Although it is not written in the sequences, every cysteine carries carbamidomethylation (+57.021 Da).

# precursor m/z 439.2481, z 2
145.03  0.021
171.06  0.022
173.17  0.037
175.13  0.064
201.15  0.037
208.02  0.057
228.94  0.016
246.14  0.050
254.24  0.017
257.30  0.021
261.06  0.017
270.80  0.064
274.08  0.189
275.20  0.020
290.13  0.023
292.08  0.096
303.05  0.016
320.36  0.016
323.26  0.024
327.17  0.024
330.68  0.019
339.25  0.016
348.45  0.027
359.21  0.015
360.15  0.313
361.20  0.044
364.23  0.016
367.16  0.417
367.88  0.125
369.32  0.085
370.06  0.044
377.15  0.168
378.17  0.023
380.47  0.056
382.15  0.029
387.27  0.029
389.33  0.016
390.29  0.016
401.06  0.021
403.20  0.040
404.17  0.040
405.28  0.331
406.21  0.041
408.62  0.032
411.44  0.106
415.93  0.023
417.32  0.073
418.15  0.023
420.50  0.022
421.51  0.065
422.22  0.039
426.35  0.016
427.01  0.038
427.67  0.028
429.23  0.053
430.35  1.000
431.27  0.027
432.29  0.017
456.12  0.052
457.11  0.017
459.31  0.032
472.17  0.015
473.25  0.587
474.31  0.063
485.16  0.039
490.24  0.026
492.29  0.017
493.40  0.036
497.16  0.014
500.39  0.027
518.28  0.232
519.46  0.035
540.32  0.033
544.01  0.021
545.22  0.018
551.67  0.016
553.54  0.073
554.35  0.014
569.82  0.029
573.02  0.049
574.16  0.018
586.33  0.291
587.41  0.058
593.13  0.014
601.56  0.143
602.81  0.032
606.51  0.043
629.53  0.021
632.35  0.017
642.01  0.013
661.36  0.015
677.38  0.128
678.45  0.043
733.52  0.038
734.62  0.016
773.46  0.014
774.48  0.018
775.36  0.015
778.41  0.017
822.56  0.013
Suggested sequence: GSFILNAR
ID confidence: firm
Molecular formula: C39H64N12O11 | Calculated mass: 876.4818 Da | Mass error: -0.1 ppm | Explained intensity: 60% | Cleavages seen: 6 of 7 | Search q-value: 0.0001 | From protein: Uncharacterized protein (Tb06.4M18.830, Q584R8) | Residues: 10-17 | Organism: Trypanosoma brucei | Measured neutral mass: 876.482 Da
Fragment ions: 145.03 b2, 175.13 y1, 246.14 y2, 274.08 b3-H2O, 292.08 b3, 360.15 y3, 361.20 y3 iso1, 367.16 y6++, 377.15 a4, 387.27 b4-H2O, 405.28 b4, 406.21 b4 iso1, 430.35 p-H2O++, 473.25 y4, 474.31 y4 iso1, 518.28 b5, 519.46 b5 iso1, 586.33 y5, 587.41 y5 iso1

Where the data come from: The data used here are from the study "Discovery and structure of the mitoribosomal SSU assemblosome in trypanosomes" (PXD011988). organism=Trypanosoma brucei brucei TREU927. Reduction (TCEP), alkylation (iodoacetamide), Lys-C and trypsin digestion, Sep-Pak tC18 cleanup; LC-MS/MS on LTQ Orbitrap Elite, 120,000 resolution MS1, ion trap fragmentation. Digestion: trypsin. Which instrument? LTQ Orbitrap Elite. MS2 resolution: low (0.5 m/z tolerance).